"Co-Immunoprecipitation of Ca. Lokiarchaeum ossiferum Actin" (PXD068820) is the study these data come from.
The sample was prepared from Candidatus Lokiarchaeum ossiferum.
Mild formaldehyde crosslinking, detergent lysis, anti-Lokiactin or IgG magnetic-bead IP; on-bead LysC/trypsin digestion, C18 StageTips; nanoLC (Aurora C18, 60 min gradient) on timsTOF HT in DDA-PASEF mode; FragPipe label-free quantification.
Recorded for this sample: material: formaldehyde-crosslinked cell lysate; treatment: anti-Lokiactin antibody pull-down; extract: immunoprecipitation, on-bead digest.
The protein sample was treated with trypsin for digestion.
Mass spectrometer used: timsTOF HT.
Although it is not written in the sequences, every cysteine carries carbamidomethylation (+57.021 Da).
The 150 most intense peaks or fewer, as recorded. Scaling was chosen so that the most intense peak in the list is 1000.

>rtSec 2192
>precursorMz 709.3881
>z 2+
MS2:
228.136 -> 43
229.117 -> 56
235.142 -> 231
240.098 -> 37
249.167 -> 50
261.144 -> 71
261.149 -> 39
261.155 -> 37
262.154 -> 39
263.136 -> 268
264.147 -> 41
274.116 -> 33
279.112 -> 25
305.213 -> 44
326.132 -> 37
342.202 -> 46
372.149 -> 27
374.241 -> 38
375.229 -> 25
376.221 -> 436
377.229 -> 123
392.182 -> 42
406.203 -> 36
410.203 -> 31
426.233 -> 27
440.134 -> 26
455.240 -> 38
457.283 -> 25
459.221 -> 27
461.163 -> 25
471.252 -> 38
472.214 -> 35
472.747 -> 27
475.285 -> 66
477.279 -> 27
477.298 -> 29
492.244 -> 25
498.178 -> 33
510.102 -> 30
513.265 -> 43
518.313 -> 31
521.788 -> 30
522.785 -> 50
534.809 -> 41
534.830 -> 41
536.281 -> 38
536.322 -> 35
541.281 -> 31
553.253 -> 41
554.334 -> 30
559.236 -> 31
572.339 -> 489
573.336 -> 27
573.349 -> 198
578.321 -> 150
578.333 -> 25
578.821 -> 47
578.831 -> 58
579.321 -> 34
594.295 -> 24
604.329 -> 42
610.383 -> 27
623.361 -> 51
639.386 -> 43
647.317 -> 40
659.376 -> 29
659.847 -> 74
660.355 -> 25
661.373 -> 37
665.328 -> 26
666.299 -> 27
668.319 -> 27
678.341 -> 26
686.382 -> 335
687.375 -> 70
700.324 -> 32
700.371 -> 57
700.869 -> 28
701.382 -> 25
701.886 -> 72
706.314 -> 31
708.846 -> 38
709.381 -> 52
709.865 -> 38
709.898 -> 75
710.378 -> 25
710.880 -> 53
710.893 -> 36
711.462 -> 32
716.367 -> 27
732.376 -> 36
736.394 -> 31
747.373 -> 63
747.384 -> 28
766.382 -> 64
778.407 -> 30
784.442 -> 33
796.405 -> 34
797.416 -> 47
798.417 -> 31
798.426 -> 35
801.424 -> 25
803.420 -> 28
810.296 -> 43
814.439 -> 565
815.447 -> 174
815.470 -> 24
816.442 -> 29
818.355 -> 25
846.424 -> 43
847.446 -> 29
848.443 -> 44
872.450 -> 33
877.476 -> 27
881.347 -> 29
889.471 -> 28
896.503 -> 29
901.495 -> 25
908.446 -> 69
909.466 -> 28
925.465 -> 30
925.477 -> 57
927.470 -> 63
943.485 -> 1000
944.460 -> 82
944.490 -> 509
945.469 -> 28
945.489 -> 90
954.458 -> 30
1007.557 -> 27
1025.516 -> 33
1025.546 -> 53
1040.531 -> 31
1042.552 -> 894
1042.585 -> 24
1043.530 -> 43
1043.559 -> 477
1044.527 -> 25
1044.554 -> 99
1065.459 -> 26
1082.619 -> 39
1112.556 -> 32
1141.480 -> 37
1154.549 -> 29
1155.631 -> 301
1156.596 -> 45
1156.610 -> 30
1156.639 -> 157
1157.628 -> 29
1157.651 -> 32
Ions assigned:
y3 +GGK	261.155
y4 +I	374.241
y6 +PT	572.339
y7 +N	686.382
y8 +Q	814.439
y10 +VE	1042.552
y10^2+	521.788
y11 +L	1155.631
y11^2+	578.321
y12^2+ +Y	659.847
b2 +VY	263.136
b3 +L	376.221
b4 +V	475.285
b5 +E	604.329
b6 +Q	732.376
b7 +N	846.424
b8 +P	943.485
b10 +TI	1157.628
y6-H2O	554.334
y8-NH3	797.416
y9-H2O	925.465
y10-NH3	1025.516
y10-NH3^2+	513.265
b4-H2O	457.283
b8-H2O	925.477
a2	235.142
precursor-H2O^2+	700.371
precursor^2+	709.381
internal VE	229.117
internal LVE	342.202
internal EQN	372.149
internal NPTI	426.233
y11^2+ isotope	578.821
y11^2+ 2nd isotope	579.321
precursor-H2O^2+ isotope	700.869
y8-NH3 isotope	798.417
y8-NH3 isotope	798.426
y8 isotope	815.447
b8 isotope	944.490
b8 2nd isotope	945.489
y10 isotope	1043.559
y10 2nd isotope	1044.554
y11 isotope	1156.639
y11 2nd isotope	1157.651
Sequence: VYLVEQNPTIGGK
Est. probability: 0.99
Elemental formula: C64H104N16O20 | Theoretical neutral mass: 1416.7613 Da | Bonds covered: 10 of 12 | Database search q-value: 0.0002 | Protein match: CoB--CoM heterodisulfide reductase iron-sulfur subunit A (NEF87_004622, A0ABY6I188) | Location: 53-65 | Measured neutral mass: 1416.762 Da | Stretches of unproven order: G11-K13